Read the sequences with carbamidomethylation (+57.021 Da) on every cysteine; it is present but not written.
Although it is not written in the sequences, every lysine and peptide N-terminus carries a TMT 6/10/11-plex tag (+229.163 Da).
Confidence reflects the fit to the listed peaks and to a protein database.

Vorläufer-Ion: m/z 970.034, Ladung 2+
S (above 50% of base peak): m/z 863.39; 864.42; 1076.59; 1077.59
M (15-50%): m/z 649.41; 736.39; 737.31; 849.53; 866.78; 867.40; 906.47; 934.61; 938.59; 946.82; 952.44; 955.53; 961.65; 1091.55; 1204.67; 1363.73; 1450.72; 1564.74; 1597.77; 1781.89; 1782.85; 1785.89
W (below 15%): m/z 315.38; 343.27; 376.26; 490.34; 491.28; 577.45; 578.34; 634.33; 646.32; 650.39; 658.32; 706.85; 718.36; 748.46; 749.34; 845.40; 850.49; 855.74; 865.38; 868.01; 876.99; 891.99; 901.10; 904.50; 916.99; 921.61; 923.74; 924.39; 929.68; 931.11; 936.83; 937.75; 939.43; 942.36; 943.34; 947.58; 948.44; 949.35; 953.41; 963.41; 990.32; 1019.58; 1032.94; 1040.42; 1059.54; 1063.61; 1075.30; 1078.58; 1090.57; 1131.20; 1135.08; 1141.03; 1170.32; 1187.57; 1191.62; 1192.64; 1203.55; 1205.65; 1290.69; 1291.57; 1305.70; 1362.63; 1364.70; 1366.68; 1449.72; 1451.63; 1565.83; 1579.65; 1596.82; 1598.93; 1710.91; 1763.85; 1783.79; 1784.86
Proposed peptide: IFSGNDGGLLSGSEK (0.99)
Modifications: only the fixed ones; Molecular formula: C79[13C]8H141N19[15N]2O28; Theoretical neutral mass: 1938.0464 Da; Explained intensity: 31%; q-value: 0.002; Protein match: Keratin, type I cytoskeletal 12 (Krt12, Q64291); Measured neutral mass: 1938.053 Da; Termini: one end was not made by the enzyme; Order not shown by the fragments: G8-L9, G12-E14
Annotated peaks: 376.26 (y1), 649.41 (y4), 736.39 (y5), 849.53 (y6), 1019.58 (y8), 1076.59 (y9), 1191.62 (y10), 1305.70 (y11), 1362.63 (y12), 1449.72 (y13), 1596.82 (y14), 343.27 (b1), 490.34 (b2), 577.45 (b3), 634.33 (b4), 748.46 (b5), 863.39 (b6), 1090.57 (b9), 1203.55 (b10), 1290.69 (b11), 718.36 (y5-H2O), 1059.54 (y9-NH3), 845.40 (b6-H2O), 315.38 (a1), 650.39 (y4 M+1), 737.31 (y5 M+1), 850.49 (y6 M+1)

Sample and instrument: The sample was obtained from Mus musculus. Cleavage enzyme: trypsin. Spectra were acquired by CID fragmentation; the instrument was Orbitrap Fusion Lumos. MS2 resolution: low (0.5 m/z tolerance).